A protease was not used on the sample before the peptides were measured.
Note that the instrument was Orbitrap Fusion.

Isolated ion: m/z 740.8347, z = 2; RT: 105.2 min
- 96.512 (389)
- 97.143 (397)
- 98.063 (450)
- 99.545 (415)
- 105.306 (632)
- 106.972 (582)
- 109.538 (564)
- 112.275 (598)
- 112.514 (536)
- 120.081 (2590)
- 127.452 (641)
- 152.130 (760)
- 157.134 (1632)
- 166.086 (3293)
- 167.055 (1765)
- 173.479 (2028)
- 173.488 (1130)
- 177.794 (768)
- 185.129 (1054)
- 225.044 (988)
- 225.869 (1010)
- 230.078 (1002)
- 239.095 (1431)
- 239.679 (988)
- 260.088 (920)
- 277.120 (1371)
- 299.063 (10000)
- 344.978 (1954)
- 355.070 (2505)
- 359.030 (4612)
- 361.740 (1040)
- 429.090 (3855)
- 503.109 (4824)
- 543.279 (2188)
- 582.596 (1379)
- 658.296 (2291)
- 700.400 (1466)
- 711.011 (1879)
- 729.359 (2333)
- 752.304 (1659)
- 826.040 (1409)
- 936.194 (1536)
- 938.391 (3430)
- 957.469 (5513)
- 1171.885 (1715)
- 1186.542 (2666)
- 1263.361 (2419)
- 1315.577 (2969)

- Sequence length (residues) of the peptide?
  Length: 13 residues.

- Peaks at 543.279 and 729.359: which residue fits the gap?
  It works out to 186.080, which fits tryptophan (W) (residue mass 186.079).

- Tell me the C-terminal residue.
  F (phenylalanine).

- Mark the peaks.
  y1: 166.09
y7: 938.39
b2: 185.13
b6: 543.28
b7: 729.36
b9: 957.47
b11: 1186.54
b12: 1315.58
y2-H2O: 277.12
a2: 157.13
internal SGD: 260.09
F immonium: 120.08

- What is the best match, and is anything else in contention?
  ALSGDVWDIDNEF, 0.99

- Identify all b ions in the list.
  b2, b6, b7, b9, b11 and b12.